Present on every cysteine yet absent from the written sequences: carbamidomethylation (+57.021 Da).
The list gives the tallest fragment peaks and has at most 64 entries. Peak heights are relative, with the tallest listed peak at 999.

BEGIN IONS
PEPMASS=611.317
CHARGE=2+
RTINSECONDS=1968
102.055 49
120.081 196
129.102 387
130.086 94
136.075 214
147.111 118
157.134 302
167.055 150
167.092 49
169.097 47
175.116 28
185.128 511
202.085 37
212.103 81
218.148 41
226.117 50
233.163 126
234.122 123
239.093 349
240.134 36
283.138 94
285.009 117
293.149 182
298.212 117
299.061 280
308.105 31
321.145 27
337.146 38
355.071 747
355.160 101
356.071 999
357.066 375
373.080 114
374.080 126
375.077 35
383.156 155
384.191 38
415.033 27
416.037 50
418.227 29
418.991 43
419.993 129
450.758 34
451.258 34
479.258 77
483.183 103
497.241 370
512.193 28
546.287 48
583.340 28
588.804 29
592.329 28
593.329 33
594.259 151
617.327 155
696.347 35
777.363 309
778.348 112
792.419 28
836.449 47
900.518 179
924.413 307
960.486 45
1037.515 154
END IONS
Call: ALLFCAQEAAK
Assignment confidence: near certain
Lower-ranked matches: none close
Bonds covered: 8 of 10
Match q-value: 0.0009
Species: Bacillus subtilis
Measured neutral mass: 1220.619 Da
Ions assigned: 185.128 -> b2, 129.102 -> y1-18, 777.363 -> y7, 924.413 -> y8, 157.134 -> a2, 120.081 -> imm F, 617.327 -> y6, 1037.515 -> y9, 147.111 -> y1, 298.212 -> b3, 130.086 -> y1-17, 102.055 -> imm E, 546.287 -> y5, 218.148 -> y2, 418.227 -> y4

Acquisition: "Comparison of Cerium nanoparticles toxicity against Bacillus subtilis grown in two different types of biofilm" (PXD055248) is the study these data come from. Derived from Bacillus subtilis. Cell pellets lysed in urea/CTAB buffer, proteins embedded in photopolymerised polyacrylamide plugs, reduced, alkylated, in-gel trypsin digestion; nanoLC C18 (nanoACQUITY) coupled to Q Exactive Plus, positive mode, top-10 data-dependent HCD. Proteolysis: trypsin.